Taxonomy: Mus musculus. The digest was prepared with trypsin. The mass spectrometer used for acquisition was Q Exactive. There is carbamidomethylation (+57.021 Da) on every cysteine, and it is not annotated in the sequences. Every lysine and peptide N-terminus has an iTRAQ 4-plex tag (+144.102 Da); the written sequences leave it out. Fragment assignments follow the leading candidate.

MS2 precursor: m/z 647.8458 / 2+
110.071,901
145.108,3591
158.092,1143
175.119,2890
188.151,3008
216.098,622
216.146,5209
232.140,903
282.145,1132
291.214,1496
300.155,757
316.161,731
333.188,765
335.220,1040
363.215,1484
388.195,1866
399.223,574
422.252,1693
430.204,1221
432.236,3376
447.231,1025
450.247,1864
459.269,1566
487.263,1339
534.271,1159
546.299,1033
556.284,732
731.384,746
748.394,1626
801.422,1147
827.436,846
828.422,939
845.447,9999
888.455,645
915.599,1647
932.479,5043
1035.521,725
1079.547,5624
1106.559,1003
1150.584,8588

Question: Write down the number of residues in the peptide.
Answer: The peptide is 11 residues long.

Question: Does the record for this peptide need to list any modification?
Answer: No, nothing to report.

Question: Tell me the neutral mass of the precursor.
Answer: Neutral mass: 1293.677 Da; formula: (m/z − 1.00728) × 2.

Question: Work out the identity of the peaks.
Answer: 175.12 y1 | 232.14 y2 | 333.19 y3 | 447.23 y4 | 546.30 y5 | 748.39 y7 | 845.45 y8 | 932.48 y9 | 1079.55 y10 | 216.15 b1 | 363.22 b2 | 450.25 b3 | 158.09 y1-NH3 | 316.16 y3-NH3 | 430.20 y4-NH3 | 827.44 y8-H2O | 828.42 y8-NH3 | 432.24 b3-H2O | 731.38 b6-H2O | 188.15 a1 | 335.22 a2 | 422.25 a3 | 216.10 internal NT | 282.15 internal PTT-H2O | 300.16 internal PTT | 399.22 internal PTTV | 145.11 intact tag

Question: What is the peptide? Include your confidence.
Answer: AFSPTTVNTGR
Estimated confidence: firm, 99%
Close rivals: nothing close

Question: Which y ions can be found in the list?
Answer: y1, y2, y3, y4, y5, y7, y8, y9 and y10.

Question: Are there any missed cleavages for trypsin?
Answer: There are none.